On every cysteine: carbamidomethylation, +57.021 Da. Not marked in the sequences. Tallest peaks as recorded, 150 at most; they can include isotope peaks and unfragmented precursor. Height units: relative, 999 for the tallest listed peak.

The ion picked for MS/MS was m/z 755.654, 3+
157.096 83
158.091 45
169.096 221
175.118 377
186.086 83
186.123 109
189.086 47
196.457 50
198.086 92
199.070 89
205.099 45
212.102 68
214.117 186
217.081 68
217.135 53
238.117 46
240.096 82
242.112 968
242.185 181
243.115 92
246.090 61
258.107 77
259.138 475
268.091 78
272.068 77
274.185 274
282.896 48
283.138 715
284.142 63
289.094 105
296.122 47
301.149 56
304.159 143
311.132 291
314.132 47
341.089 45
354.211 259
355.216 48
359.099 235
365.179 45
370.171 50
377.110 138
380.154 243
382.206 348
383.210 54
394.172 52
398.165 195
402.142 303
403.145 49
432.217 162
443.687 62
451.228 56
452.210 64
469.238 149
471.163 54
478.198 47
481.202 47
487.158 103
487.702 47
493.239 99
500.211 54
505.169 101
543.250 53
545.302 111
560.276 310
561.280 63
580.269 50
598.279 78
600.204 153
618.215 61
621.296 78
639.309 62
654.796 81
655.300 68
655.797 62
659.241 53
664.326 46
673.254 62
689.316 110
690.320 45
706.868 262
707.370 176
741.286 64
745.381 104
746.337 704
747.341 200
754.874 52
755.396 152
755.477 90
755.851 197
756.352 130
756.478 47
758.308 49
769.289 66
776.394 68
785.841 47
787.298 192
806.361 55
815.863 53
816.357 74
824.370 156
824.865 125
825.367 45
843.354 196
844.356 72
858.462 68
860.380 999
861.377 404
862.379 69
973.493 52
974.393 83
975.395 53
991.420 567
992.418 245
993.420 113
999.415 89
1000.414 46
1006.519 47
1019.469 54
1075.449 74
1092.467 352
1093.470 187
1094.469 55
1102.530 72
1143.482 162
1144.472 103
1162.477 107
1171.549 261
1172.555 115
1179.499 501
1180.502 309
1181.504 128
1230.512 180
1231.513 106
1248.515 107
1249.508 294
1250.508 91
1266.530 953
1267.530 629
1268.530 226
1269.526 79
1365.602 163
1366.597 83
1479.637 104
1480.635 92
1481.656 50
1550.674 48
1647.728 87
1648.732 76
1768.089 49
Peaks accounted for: y7 (860.380), b2 (242.112), y11 (1266.530), internal-PAN (283.138), y6 (746.337), y11+i (1267.530), y8 (991.420), y10 (1179.499), y7+i (861.377), y1 (175.118), y9 (1092.467), internal-PANV (382.206), y4 (560.276), y10+i (1180.502), b3 (402.142), y11-17 (1249.508), y8+i (992.418), internal-CSE-18 (359.099), y11+2i (1268.530), internal-PA (169.096), y6+i (747.341), y7-17 (843.354), y9+i (1093.470), a2 (214.117), y12 (1365.602), y3 (432.217), y15(2+) (824.370), b5-18 (600.204), internal-PANVS (469.238), y2 (304.159), internal-CSE (377.110), y10+2i (1181.504), y15(2+)+i (824.865), y8+2i (993.420), y5 (689.316), y10-17 (1162.477), y11-18 (1248.515), internal-QC (289.094), y13 (1479.637), internal-QCSE (505.169), y13+i (1480.635), b2+i (243.115), y11-17+i (1250.508), b9 (999.415), internal-SE-18 (199.070), y15 (1647.728), y12+i (1366.597), y8-17 (974.393), internal-AN (186.086), internal-EQ-18 (240.096), y11+3i (1269.526), internal-EQ (258.107), y15+i (1648.732), y9-17 (1075.449), y7-17+i (844.356), y7+2i (862.379), internal-SE (217.081), internal-PAN+i (284.142), y4+i (561.280), internal-MN (246.090), b5 (618.215), internal-NVS (301.149), y9+2i (1094.469), internal-PANV+i (383.210), b4-18 (471.163), y8-17+i (975.395), y4-17 (543.250), b3+i (403.145), y14 (1550.674), y8-17(2+) (487.702), internal-ST (189.086), internal-SEP (314.132), internal-SEP-18 (296.122), b9+i (1000.414), y5+i (690.320), y15(2+)+2i (825.367), y1-17 (158.091)
Rank 1: [+42.0106]-AQCSEPANVSSTMNGEQQER
ID confidence: 99%
Other contenders: none
Elemental formula: C87H141N29O38S2
Theoretical neutral mass: 2263.9434 Da
Intensity explained: 67%
Backbone bonds with an ion: 17 of 19
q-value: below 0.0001
Precursor neutral mass: 2263.940 Da
Order taken from the database: A1-Q2, S4-E5

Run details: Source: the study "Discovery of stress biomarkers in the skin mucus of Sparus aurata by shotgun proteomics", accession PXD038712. The analysed material came from Sparus aurata. Experimental condition: material: skin mucus; treatment: hypoxia. Cleaved with trypsin. Note that the instrument was Q Exactive.